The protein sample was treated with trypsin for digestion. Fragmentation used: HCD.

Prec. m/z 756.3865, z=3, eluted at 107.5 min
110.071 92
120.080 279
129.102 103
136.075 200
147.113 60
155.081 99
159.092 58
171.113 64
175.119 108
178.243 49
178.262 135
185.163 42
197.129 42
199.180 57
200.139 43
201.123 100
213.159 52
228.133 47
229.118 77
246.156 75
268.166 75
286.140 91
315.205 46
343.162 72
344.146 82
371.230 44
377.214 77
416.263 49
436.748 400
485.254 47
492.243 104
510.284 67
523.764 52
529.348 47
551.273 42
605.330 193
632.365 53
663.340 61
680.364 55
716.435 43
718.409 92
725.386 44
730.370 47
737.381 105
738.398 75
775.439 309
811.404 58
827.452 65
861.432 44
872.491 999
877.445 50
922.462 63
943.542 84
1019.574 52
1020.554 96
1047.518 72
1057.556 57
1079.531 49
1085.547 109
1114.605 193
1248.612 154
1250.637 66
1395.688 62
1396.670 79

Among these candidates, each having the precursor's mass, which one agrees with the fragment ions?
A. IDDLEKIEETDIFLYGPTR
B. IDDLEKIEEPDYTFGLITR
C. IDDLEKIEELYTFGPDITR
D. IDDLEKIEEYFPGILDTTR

The answer is D. Matches among the b and y ions: 5 for A, 5 for B, 5 for C and 15 for D.

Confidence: 0.99
Assignments: 120.08 F immonium | 136.08 Y immonium | 155.08 internal-PG | 171.11 internal-GI | 175.12 y1 | 201.12 a2 | 229.12 b2 | 268.17 internal-PGI | 344.15 b3 | 371.23 internal-LEK | 377.21 y3 | 436.75 y8 2+ | 492.24 y4 | 510.28 y9 2+ | 605.33 y5 | 718.41 y6 | 775.44 y7 | 827.45 b7 | 872.49 y8 | 1019.57 y9 | 1085.55 b9 | 1248.61 b10 | 1395.69 b11